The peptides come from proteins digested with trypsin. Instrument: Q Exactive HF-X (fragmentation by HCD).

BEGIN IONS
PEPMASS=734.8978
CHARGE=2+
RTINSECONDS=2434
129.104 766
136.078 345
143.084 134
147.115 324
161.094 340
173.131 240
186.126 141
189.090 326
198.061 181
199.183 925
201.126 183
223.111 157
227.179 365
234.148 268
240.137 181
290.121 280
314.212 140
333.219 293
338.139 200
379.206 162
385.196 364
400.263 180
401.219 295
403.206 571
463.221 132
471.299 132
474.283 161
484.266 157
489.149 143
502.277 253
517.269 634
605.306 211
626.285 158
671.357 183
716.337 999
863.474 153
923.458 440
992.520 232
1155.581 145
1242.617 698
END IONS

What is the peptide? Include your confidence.
IISYEQTYAGPVK (confidence 0.99)

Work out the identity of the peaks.
129.10 [y1-H2O], 136.08 [immonium Y], 147.12 [y1], 199.18 [a2], 227.18 [b2], 314.21 [b3], 400.26 [y4], 471.30 [y5], 863.47 [y8], 992.52 [y9], 1155.58 [y10], 1242.62 [y11]

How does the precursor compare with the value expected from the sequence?
The calculated m/z equals 734.8877; accordingly, the error equals +13.7 ppm.

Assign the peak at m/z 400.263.
m/z 400.263: y4, the last 4 residues (GPVK), charge 1+.

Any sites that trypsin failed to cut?
No, none.

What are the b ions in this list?
b2 and b3.